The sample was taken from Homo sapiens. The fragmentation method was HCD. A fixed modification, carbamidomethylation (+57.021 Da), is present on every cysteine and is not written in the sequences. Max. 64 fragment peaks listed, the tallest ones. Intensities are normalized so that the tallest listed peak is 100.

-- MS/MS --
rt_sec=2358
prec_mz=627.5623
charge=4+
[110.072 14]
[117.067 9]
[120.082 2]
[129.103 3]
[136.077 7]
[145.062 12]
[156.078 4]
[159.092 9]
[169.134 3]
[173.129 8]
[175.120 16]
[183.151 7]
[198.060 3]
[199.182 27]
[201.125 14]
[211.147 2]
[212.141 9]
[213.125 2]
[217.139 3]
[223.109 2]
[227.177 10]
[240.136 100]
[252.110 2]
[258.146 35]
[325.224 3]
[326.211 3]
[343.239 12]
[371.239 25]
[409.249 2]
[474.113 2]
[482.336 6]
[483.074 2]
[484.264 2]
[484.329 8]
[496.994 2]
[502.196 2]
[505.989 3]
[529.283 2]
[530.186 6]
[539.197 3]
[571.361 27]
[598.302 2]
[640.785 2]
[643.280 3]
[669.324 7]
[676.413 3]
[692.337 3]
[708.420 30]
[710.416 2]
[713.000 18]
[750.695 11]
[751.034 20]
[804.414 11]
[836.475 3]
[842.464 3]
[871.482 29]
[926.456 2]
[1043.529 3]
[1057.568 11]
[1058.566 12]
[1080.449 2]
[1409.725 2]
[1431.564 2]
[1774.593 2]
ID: GSLLMM[+15.9949]NHPTNTHWYHSLPVR
Probability correct: 80%
Competing matches: GSLLM[+15.9949]MNHPTNTHWYHSLPVR 15%
Protein match: DNA oxidative demethylase ALKBH2 (ALKBH2, Q6NS38)
Residues: 221-241
Organism: Homo sapiens
Neutral mass: 2506.220 Da
Labelled peaks (first sequence):
y1 +R	175.120
y3 +PV	371.239
y4 +L	484.329
y5 +S	571.361
y6 +H	708.420
y7 +Y	871.482
y8 +W	1057.568
y8^2+	529.283
y11 +NTH	1409.725
y13^2+ +PT	804.414
y16^3+ +M[+15.9949]NH	669.324
y18^3+ +LM	750.695
b2 +GS	145.062
b3 +L	258.146
b18^3+	713.000
b3-18	240.136
b5-18	484.264
a2	117.067
SL-28 internal	173.129
LP-28 internal	183.151
LL-28 internal	199.182
SL internal	201.125
LP internal	211.147
LL internal	227.177
NH internal	252.110
MM[+15.9949]NH internal	530.186
H immonium	110.072
Y immonium	136.077
W immonium	159.092
y18^3+ iso1	751.034
y8 iso1	1058.566